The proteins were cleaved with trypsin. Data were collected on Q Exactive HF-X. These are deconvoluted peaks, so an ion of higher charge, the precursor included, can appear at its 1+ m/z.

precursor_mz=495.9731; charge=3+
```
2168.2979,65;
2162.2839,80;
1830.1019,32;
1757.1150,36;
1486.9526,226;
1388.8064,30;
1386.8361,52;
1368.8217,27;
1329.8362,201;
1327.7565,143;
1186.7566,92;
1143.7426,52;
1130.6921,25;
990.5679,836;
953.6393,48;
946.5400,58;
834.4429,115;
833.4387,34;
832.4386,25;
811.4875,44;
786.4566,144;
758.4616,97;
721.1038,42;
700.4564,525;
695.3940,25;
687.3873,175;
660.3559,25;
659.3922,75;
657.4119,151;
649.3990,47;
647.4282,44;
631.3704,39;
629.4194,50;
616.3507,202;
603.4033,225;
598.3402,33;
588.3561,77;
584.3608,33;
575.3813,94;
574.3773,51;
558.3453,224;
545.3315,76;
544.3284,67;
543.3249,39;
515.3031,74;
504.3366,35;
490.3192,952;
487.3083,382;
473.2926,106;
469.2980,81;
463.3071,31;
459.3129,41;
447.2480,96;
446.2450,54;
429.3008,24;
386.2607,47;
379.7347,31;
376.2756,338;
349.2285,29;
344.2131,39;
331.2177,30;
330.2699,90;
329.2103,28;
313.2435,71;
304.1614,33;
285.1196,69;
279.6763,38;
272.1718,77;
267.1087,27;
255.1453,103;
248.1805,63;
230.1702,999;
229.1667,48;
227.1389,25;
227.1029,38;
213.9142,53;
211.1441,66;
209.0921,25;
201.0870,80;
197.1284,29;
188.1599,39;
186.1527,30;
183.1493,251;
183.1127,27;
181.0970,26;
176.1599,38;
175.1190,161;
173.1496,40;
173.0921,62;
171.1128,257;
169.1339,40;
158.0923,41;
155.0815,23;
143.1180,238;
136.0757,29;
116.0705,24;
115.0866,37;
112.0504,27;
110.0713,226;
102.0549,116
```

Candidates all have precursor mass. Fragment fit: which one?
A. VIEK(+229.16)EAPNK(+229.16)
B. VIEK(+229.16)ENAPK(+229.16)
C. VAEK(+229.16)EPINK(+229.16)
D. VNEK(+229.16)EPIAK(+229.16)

Candidate C, VAEK(+229.16)EPINK(+229.16). For the b and y ions, the match counts are 3 for A, 2 for B, 10 for C and 3 for D.

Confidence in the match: very high, 99%
Interpreted peaks: {"imm(E)": 102.0549, "a2": 143.1180, "b2": 171.1128, "intact tag": 230.1702, "b4^2": 329.2103, "y1": 376.2756, "y2-NH3": 473.2926, "y2": 490.3192, "int(AEK(+229.16))": 558.3453, "int(K(+229.16)EP)": 584.3608, "int(EK(+229.16)E-H2O)": 598.3402, "y3": 603.4033, "int(EK(+229.16)E)": 616.3507, "a4": 629.4194, "y7-H2O^2": 649.3990, "b4": 657.4119, "int(AEK(+229.16)E)": 687.3873, "y4": 700.4564, "a5": 758.4616, "b5": 786.4566, "y5-H2O": 811.4875, "y6": 1186.7566, "y8-H2O": 1368.8217, "y8": 1386.8361}